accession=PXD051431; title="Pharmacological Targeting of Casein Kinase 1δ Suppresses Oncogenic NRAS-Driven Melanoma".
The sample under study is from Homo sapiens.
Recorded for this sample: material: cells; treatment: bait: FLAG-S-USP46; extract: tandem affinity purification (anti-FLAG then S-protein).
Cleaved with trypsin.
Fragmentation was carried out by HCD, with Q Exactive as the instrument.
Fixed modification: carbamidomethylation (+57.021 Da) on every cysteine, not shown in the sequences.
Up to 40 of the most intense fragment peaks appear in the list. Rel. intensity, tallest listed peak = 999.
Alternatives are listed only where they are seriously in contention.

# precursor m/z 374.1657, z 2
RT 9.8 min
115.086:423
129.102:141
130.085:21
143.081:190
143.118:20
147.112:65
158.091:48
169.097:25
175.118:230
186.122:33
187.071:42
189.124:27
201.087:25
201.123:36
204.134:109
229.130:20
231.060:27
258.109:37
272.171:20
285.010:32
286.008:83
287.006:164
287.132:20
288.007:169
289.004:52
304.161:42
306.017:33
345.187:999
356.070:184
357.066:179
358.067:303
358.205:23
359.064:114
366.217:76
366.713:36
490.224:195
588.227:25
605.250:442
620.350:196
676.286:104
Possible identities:
1. AADDAER (confidence 99%)
Modifications: none | Molecular formula: C28H46N10O14 | Calculated mass: 746.3195 Da | Share of listed intensity explained: 35% | Bonds covered: 5 of 6 | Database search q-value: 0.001 | Residues the ladder does not order: D4-A5
Fragment matches:
175.12 y1
304.16 y2
490.22 y4
605.25 y5
676.29 y6
143.08 b2
258.11 b3
158.09 y1-17
287.13 y2-17
588.23 y5-17
115.09 a2